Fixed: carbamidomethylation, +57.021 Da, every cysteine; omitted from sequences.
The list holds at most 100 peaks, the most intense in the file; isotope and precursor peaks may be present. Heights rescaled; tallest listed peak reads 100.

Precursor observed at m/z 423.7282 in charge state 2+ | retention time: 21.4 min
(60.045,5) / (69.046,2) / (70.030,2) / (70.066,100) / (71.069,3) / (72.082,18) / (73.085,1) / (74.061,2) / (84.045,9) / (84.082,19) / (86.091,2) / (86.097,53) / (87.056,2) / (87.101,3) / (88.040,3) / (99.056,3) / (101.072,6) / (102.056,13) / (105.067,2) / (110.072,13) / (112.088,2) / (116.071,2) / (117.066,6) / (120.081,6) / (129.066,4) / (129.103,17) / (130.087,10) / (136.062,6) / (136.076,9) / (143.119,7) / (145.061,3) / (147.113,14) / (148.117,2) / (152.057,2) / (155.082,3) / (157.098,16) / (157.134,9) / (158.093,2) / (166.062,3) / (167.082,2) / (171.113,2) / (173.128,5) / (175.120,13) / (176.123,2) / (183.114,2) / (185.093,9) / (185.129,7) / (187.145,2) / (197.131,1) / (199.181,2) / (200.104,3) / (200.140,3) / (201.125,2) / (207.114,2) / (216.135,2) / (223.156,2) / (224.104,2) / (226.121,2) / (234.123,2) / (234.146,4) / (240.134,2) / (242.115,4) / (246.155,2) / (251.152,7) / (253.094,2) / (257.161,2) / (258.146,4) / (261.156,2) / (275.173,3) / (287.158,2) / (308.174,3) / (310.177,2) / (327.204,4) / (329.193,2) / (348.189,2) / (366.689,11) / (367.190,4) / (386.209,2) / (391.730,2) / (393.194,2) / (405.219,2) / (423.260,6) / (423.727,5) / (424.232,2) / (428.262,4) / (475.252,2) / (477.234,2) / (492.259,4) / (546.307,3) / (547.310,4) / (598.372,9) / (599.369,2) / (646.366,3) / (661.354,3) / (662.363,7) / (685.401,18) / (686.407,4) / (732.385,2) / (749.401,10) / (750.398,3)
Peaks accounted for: imm. P (70.066), imm. L/I (86.097), y7-64 (685.401), imm. V (72.082), a2 (157.098), y1 (175.120), y7-17^2 (366.689), y7 (749.401), y6-64 (598.372), b2 (185.093), y6 (662.363), int. GL-28 (143.119), int. SG-28 (117.066), imm. S (60.045), y7-64 M+1 (686.407), y7-17^2 M+1 (367.190), int. SGL (258.146), y4 (492.259), b3 (242.115), y4-64 (428.262), int. SG (145.061), imm. L/I M+1 (87.101), imm. P M+1 (71.069), imm. R-17 (112.088), b3-18 (224.104), y3-64 (329.193), y1 M+1 (176.123), int. GL (171.113), y1-17 (158.093), int. SGL-18 (240.134), y3 (393.194), b2-18 (167.082), y2 (246.155), parent-64^2 (391.730), imm. V M+1 (73.085)
Suggested sequence: PSGLVM(ox)AR
Confidence in the match: high
Chemical formula: C35H63N11O11S; Explained intensity: 56%; Bond coverage: 7 of 7; From protein: Dual specificity mitogen-activated protein kinase kinase 1 (MAP2K1, Q02750); Residues: 89-96; Organism: Homo sapiens; Measured neutral mass: 845.442 Da; Order not fixed by the main ion series: none

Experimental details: The sample comes from Homo sapiens. Experimental condition: time: 1 h; method: label-free. Digestion protease: trypsin. Acquired with HCD fragmentation.